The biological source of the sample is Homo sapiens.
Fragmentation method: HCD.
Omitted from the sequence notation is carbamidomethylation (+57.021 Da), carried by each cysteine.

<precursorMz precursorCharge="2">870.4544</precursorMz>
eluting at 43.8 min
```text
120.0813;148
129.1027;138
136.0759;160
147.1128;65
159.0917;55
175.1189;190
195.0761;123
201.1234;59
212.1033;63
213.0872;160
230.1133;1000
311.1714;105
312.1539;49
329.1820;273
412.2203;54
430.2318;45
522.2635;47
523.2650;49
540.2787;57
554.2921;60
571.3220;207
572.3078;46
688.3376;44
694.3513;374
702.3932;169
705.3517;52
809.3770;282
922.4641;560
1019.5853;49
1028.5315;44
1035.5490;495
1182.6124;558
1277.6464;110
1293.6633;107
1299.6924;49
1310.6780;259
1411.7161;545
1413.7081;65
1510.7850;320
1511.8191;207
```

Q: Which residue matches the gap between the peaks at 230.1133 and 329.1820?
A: The observed gap, 99.0687, agrees with the residue mass of valine (V), 99.0684.

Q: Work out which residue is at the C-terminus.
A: Arginine, R.

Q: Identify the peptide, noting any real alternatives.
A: TQVTQFILDNYIER (confidence 99%)

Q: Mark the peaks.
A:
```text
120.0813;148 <F immonium>
129.1027;138 <n/a>
136.0759;160 <Y immonium>
147.1128;65 <n/a>
159.0917;55 <n/a>
175.1189;190 <y1>
195.0761;123 <n/a>
201.1234;59 <int VT>
212.1033;63 <b2-H2O>
213.0872;160 <b2-NH3>
230.1133;1000 <b2>
311.1714;105 <b3-H2O>
312.1539;49 <b3-NH3>
329.1820;273 <b3>
412.2203;54 <b4-H2O>
430.2318;45 <b4>
522.2635;47 <n/a>
523.2650;49 <n/a>
540.2787;57 <b5-H2O>
554.2921;60 <n/a>
571.3220;207 <n/a>
572.3078;46 <n/a>
688.3376;44 <b6-NH3>
694.3513;374 <y5>
702.3932;169 <n/a>
705.3517;52 <b6>
809.3770;282 <y6>
922.4641;560 <y7>
1019.5853;49 <n/a>
1028.5315;44 <b9-H2O>
1035.5490;495 <y8>
1182.6124;558 <y9>
1277.6464;110 <n/a>
1293.6633;107 <y10-NH3>
1299.6924;49 <n/a>
1310.6780;259 <y10>
1411.7161;545 <y11>
1413.7081;65 <n/a>
1510.7850;320 <y12>
1511.8191;207 <n/a>
```

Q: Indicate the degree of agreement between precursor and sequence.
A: The expected m/z is 870.4518, making the error +3.0 ppm.